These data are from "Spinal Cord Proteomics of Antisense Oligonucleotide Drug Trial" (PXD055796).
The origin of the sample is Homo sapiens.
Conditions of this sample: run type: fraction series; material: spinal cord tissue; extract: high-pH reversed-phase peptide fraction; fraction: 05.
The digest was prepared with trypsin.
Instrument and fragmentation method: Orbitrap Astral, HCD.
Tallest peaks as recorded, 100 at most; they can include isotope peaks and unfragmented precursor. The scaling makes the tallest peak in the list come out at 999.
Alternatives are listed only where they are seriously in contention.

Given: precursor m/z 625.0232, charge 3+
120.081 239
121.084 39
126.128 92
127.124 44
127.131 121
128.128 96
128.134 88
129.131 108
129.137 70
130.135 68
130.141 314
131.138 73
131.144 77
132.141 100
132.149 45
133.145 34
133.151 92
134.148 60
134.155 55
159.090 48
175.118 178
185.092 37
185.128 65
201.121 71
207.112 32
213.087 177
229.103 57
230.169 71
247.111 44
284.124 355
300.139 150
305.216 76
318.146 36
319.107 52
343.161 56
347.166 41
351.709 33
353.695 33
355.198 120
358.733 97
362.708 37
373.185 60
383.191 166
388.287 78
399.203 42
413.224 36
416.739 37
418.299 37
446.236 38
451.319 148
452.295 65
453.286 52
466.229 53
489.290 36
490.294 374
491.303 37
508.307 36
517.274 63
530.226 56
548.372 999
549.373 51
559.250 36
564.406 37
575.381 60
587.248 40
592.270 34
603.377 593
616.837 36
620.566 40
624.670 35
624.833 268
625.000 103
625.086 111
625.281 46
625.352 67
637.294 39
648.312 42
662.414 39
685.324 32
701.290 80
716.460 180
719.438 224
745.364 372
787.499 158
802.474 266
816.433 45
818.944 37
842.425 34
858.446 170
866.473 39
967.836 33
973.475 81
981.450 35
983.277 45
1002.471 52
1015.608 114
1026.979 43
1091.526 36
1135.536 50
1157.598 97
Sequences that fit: {"(tmtpro)-GQLIALDLPMAVGDR": 0.99}
Modifications: a TMTpro tag on the N-terminus | Molecular formula: C76[13C]7H142N20[15N]2O24S | Backbone bonds with an ion: 12 of 14 | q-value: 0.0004 | From protein: Sodium channel protein type 7 subunit alpha (SCN7A, Q01118) | Species: Homo sapiens | Order not fixed by the main ion series: G1-Q2, G13-D14
What each peak is:
  175.118 y1
  347.166 y3
  446.236 y4
  517.274 y5
  648.312 y6
  745.364 y7
  373.185 y7^2+
  858.446 y8
  973.475 y9
  1157.598 y11
  490.294 b2
  603.377 b3
  716.460 b4
  787.499 b5
  1015.608 b7
  575.381 a3
  300.139 int PMA
  343.161 int AVGD
  399.203 int PMAV
  413.224 int LPMA
  305.216 cleaved tag
  126.128 reporter
  127.124 reporter
  127.131 reporter
  128.128 reporter
  128.134 reporter
  129.131 reporter
  129.137 reporter
  130.135 reporter
  130.141 reporter
  131.138 reporter
  131.144 reporter
  132.141 reporter
  132.149 reporter
  133.145 reporter
  133.151 reporter
  134.148 reporter
  134.155 reporter